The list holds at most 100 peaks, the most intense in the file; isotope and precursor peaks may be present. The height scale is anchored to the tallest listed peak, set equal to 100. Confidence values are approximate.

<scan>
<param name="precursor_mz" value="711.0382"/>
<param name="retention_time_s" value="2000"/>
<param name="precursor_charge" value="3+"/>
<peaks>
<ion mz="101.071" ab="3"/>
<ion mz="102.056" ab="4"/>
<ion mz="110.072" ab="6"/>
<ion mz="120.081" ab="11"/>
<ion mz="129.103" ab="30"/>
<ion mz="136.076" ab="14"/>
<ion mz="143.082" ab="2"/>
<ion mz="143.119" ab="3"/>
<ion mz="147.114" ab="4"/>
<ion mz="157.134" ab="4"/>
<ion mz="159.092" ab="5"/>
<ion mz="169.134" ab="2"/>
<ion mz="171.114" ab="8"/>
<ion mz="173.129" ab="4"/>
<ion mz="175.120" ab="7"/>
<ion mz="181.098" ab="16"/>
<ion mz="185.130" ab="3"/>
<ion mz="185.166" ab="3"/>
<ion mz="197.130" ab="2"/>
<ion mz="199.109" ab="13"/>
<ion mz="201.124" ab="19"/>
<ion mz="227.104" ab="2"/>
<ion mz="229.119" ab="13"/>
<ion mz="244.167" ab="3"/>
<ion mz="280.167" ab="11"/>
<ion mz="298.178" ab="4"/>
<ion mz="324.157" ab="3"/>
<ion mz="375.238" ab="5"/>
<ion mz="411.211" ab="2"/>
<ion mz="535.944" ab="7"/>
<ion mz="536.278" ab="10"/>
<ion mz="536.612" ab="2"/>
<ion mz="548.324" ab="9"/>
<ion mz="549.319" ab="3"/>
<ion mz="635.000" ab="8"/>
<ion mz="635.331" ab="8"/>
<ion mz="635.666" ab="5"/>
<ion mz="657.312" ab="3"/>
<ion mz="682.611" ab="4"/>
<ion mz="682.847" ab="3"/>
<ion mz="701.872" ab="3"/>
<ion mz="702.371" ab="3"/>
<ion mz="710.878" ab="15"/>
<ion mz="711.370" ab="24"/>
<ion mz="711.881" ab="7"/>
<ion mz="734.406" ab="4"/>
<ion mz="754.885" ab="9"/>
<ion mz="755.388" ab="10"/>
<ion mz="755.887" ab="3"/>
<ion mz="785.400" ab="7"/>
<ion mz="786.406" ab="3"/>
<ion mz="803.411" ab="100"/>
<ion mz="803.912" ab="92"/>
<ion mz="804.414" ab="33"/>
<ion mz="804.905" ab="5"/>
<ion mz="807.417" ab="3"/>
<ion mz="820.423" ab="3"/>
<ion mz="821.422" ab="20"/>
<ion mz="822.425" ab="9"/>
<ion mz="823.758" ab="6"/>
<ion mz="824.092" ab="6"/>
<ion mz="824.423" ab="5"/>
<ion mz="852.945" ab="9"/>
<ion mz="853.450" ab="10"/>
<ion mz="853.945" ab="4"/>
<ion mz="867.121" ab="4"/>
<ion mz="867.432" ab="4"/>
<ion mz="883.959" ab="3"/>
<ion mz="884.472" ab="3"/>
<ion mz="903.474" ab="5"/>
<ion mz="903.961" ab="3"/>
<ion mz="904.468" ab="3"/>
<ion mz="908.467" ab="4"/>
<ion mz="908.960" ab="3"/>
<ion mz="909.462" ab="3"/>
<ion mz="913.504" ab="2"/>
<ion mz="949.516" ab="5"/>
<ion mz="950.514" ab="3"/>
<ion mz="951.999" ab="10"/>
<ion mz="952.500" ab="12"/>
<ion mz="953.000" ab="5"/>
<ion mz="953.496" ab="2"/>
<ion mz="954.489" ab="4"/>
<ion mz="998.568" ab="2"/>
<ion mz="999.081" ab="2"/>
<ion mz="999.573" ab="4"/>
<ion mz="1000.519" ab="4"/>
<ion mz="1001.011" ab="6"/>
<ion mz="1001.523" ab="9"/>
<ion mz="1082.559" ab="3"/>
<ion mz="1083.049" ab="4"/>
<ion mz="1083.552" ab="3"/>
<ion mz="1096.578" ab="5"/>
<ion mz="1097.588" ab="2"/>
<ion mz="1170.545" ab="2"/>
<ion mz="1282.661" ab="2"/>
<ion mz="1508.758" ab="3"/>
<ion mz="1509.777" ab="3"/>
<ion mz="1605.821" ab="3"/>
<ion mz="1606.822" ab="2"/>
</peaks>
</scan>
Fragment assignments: 175.12 (y1), 375.24 (y3), 821.42 (y7), 411.21 (y7++), 949.52 (y8), 1096.58 (y9), 1282.66 (y10), 1508.76 (y12), 754.89 (y12++), 1605.82 (y13), 803.41 (y13++), 852.95 (y14++), 903.47 (y15++), 952.00 (y16++), 635.00 (y16+++), 229.12 (b2), 201.12 (a2), 298.18 (a3), 169.13 (internal VP-CO), 171.11 (internal PT-CO), 181.10 (internal PT-H2O), 197.13 (internal VP), 199.11 (internal PT), 227.10 (internal EP), 324.16 (internal PPE), 785.40 (internal PPEWFK), 102.06 (Imm-E), 120.08 (Imm-F), 136.08 (Imm-Y), 159.09 (Imm-W), 635.33 (y16+++ 13C), 635.67 (y16+++ 13C2), 755.39 (y12++ 13C), 755.89 (y12++ 13C2), 786.41 (internal PPEWFK 13C), 803.91 (y13++ 13C), 804.41 (y13++ 13C2), 822.43 (y7 13C), 853.45 (y14++ 13C), 853.95 (y14++ 13C2), 950.51 (y8 13C), 952.50 (y16++ 13C), 953.00 (y16++ 13C2), 953.50 (y16++ 13C3), 1097.59 (y9 13C), 1606.82 (y13 13C)
Candidate: VEPTVPPEWFKPYADTVR
Match confidence: 99%
Modified residues: none | Error: +6.6 ppm | Intensity explained: 65% | Bonds covered: 11 of 17 | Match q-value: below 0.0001 | From protein: Pyruvate ferredoxin oxidoreductase, alpha subunit, putative (DVU_1945, Q72AP7) | Species: Nitratidesulfovibrio vulgaris | Precursor neutral mass: 2130.093 Da

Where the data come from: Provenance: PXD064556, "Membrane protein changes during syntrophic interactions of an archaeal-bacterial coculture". Species listed for the study: Nitratidesulfovibrio vulgaris str. Hildenborough and Methanococcus maripaludis S2. Conditions of this sample: material: whole cells; medium: CCMA medium, anaerobic, 37 °C; time: stationary phase. The sample was digested using trypsin. Mass spectrometer Orbitrap Exploris 480, fragmentation HCD.